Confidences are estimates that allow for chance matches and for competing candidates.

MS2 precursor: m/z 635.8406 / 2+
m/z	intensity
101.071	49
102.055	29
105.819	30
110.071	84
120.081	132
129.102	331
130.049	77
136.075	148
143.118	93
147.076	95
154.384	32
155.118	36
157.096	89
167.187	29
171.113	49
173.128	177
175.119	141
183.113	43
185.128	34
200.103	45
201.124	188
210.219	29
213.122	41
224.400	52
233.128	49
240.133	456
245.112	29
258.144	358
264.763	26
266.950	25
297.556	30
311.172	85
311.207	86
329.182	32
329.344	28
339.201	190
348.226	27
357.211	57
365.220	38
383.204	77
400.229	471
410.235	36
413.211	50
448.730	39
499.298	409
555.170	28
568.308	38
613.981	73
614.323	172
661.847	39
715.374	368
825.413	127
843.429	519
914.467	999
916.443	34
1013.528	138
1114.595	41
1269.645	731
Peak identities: 175.119 [y1], 400.229 [y4], 499.298 [y5], 614.323 [y6], 715.374 [y7], 843.429 [y8], 914.467 [y9], 1013.528 [y10], 157.096 [b2], 258.144 [b3], 357.211 [b4], 383.204 [y4-NH3], 825.413 [y8-H2O], 413.211 [y8-H2O++], 448.730 [y9-H2O++], 240.133 [b3-H2O], 339.201 [b4-H2O], 410.235 [b5-H2O], 129.102 [a2], 143.118 [internal-VA-CO], 171.113 [internal-VA], 173.128 [internal-VT-CO], 183.113 [internal-VT-H2O], 200.103 [internal-AQ], 201.124 [internal-VT], 101.071 [immonium Q]
First choice: GVTVAQTDVPGAR
Chance of being right: 99%
Modifications: none | Formula: C53H91N17O19 | Mass error: -0.8 ppm | Intensity explained: 71% | Bond coverage: 9 of 12 | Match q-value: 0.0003 | Measured neutral mass: 1269.667 Da

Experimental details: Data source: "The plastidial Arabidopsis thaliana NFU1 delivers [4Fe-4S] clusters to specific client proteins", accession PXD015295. The sample was obtained from Arabidopsis thaliana. Recorded for this sample: material: seedlings; time: 14 days; extract: anti-GFP co-immunoprecipitate. Protein digestion was performed with trypsin. Instrument: Q Exactive. Where isotope peaks gave a fragment's charge, it was converted to its singly charged m/z.